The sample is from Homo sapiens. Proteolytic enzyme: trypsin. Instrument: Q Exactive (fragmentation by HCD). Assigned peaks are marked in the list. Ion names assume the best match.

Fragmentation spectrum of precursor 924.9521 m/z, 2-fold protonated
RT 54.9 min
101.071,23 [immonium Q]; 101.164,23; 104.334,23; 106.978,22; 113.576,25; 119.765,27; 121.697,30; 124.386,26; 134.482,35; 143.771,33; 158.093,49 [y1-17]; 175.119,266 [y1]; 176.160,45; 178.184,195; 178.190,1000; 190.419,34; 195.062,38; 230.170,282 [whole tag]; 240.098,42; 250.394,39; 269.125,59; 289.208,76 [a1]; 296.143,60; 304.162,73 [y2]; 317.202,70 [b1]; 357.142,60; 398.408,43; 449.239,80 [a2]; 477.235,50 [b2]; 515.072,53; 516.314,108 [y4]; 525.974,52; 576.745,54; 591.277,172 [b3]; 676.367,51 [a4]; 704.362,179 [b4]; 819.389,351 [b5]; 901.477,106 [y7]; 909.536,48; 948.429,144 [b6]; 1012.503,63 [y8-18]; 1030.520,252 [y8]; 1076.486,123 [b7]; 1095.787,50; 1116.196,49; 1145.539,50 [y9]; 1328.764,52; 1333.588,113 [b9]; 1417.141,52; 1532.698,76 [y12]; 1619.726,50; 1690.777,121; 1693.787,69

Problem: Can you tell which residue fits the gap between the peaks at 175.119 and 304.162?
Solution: Observed difference: 129.043. Matching residue: glutamate (E). Residue mass: 129.043.

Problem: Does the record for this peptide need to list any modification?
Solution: Yes. Modification list: a TMT 6/10/11-plex tag on the N-terminus and carbamidomethylation on C2.

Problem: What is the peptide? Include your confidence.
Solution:
1) [+229.1629]-SC[+57.0215]NLDEQQELVER, 99%

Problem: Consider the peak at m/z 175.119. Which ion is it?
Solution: At m/z 175.119: y1, corresponding to the last residue (R), charge 1+.

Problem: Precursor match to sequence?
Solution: The calculated m/z is 924.9516, so the error is +0.5 ppm.

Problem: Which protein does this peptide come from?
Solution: Receptor-type tyrosine-protein phosphatase C (PTPRC, P08575), residues 609 to 621.

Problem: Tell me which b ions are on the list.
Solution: b1, b2, b3, b4, b5, b6, b7 and b9.